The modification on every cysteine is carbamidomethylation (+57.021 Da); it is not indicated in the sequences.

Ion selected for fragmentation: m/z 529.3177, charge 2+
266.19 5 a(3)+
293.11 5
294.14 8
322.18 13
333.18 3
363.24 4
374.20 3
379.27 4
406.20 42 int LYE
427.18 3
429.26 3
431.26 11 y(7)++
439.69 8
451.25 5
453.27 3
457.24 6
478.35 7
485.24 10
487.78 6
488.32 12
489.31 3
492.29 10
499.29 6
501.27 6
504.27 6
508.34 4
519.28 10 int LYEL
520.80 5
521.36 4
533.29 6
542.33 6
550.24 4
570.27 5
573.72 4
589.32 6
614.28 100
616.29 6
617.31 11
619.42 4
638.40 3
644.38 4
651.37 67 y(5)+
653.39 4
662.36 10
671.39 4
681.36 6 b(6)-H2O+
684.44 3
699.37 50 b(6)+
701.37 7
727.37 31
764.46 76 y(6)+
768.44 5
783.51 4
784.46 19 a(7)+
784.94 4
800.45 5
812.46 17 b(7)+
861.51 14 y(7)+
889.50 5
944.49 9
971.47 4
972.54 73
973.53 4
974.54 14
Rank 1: LT[Dehydrated]PLYELVK
Match confidence: very likely, 90%
Lower-ranked matches: -
Precursor mass error: -1.0 ppm | Intensity explained: 39% | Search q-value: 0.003 | Measured neutral mass: 1056.621 Da

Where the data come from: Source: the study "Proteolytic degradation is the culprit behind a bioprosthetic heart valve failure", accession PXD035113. Species: Homo sapiens. The study asks which factors drive structural valve deterioration of bioprosthetic heart valves fixed with ethylene glycol diglycidyl ether (EGDE) instead of glutaraldehyde. Proteomes of EGDE-treated bioprosthetic valves explanted because of structural valve deterioration were compared with native aortic valves excised for calcific aortic valve disease. The proteins had been digested by trypsin. Measured on maXis.